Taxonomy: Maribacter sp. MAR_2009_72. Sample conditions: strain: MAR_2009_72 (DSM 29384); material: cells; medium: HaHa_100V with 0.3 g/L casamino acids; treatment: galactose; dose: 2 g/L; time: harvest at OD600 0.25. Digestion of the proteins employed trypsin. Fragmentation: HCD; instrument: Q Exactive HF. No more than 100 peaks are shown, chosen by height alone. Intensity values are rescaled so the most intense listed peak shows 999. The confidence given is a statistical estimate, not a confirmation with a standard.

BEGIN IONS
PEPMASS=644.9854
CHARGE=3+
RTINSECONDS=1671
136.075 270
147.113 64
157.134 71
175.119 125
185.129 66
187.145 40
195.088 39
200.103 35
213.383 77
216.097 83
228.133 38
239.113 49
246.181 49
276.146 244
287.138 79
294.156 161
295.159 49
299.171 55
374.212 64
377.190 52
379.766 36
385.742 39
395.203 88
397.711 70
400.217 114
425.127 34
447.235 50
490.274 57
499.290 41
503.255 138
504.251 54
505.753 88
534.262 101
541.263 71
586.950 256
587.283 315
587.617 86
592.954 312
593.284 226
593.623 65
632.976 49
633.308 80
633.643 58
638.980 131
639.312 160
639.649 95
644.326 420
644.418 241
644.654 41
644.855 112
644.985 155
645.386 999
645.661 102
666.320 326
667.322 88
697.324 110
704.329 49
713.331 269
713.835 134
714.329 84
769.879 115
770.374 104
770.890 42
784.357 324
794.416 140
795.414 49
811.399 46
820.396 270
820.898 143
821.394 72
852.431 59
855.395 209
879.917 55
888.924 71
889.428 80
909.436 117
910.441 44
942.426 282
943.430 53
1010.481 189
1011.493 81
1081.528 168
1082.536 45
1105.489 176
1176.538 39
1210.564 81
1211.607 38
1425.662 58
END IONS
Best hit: GVHTLSQEATDKYEQAR
Confidence in the match: confident, 99%
Close rivals: -
Modified residues: none | Mass error: +0.3 ppm | Cleavages seen: 13 of 16 | Observed mass: 1931.934 Da
Peak annotations: {"175.12": "y1 +R", "374.21": "y3 +QA", "503.26": "y4 +E", "666.32": "y5 +Y", "794.42": "y6 +K", "397.71": "y6 2+", "909.44": "y7 +D", "1010.48": "y8 +T", "505.75": "y8 2+", "1081.53": "y9 +A", "541.26": "y9 2+", "1210.56": "y10 +E", "1425.66": "y12 +SQ", "713.33": "y12 2+", "769.88": "y13 2+ +L", "820.40": "y14 2+ +T", "888.92": "y15 2+ +H", "592.95": "y15 3+", "294.16": "b3 +GVH", "395.20": "b4 +T", "852.43": "b8", "879.92": "b16 2+", "704.33": "y12-H2O 2+", "811.40": "y14-H2O 2+", "276.15": "b3-H2O", "377.19": "b4-H2O", "490.27": "b5-H2O", "504.25": "b10-NH3 2+", "638.98": "precursor-H2O 3+", "644.99": "precursor 3+", "200.10": "int QA", "216.10": "int SQ", "239.11": "int HT", "136.08": "imm. Y", "295.16": "b3 isotope", "593.28": "y15 3+ isotope", "593.62": "y15 3+ 2nd isotope", "639.31": "precursor-H2O 3+ isotope", "639.65": "precursor-H2O 3+ 2nd isotope", "667.32": "y5 isotope", "713.84": "y12 2+ isotope", "770.37": "y13 2+ isotope", "795.41": "y6 isotope", "820.90": "y14 2+ isotope", "821.39": "y14 2+ 2nd isotope", "889.43": "y15 2+ isotope", "910.44": "y7 isotope", "1011.49": "y8 isotope", "1082.54": "y9 isotope"}
Another precursor seems to contribute: LAYSASYSNSAR, charge 2, m/z 645.31; its peaks: b2 185.13, y5 534.26, y6 697.32, y7 784.36, y8 855.40, y9 942.43, y10 1105.49